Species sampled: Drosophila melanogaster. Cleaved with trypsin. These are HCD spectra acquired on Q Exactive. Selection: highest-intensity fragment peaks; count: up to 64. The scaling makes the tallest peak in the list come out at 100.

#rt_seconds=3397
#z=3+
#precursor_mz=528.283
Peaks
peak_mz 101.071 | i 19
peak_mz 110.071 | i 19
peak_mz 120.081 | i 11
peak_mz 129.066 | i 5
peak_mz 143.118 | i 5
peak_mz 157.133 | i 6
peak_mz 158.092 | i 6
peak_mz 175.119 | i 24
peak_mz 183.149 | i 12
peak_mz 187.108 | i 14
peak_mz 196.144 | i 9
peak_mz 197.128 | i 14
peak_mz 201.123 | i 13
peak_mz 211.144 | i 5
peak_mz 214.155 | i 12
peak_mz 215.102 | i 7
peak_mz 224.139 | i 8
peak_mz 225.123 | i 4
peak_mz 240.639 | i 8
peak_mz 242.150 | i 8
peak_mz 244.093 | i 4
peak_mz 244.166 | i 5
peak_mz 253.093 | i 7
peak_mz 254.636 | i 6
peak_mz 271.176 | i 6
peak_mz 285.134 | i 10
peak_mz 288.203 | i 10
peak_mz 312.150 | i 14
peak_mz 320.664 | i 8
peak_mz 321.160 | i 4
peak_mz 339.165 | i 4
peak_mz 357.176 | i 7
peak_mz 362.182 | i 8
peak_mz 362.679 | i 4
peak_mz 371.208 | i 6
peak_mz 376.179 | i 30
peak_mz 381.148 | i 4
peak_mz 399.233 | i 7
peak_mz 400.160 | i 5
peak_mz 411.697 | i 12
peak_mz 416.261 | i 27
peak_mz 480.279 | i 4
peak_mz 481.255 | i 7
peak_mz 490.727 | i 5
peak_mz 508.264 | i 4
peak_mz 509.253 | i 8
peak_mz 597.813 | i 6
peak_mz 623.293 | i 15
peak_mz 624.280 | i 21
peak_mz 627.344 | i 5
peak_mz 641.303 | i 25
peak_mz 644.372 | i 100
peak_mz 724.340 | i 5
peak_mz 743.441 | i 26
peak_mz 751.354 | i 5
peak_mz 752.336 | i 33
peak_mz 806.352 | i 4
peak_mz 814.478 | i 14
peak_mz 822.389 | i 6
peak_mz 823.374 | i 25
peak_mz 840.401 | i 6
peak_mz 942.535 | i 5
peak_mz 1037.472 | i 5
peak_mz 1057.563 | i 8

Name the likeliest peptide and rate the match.
QLFHDQAVDIQIR - 0.99

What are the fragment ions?
644.372: y5 | 752.336: b6-NH3 | 376.179: b6-H2O(2+) | 416.261: y3 | 743.441: y6 | 823.374: b7-NH3 | 641.303: b5 | 175.119: y1 | 624.280: b5-NH3 | 110.071: imm(H) | 101.071: a1 | 623.293: b5-H2O | 312.150: b5-H2O(2+) | 814.478: y7 | 187.108: internal VD-CO | 411.697: b7-H2O(2+) | 214.155: a2 | 120.081: imm(F) | 288.203: y2 | 285.134: internal FH | 509.253: b4-NH3 | 242.150: b2 | 1057.563: y9 | 224.139: b2-H2O | 253.093: internal HD | 357.176: internal DIQ | 399.233: y3-NH3 | 215.102: internal VD | 158.092: y1-NH3 | 840.401: b7 | 271.176: y2-NH3 | 822.389: b7-H2O | 371.208: b3-H2O | 597.813: y10(2+) | 254.636: b4-H2O(2+) | 942.535: y8 | 1037.472: b9-NH3 | 751.354: b6-H2O | 627.344: y5-NH3 | 400.160: internal FHD | 508.264: b4-H2O | 225.123: b2-NH3 | 244.093: internal DQ

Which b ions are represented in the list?
b2, b5 and b7.

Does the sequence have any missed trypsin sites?
Missed cleavages: none.

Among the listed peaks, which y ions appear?
y1, y2, y3, y5, y6, y7, y8, y9 and y10.

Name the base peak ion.
The identity of the m/z 644.372 peak is y5: the last 5 residues (DIQIR), charge 1+.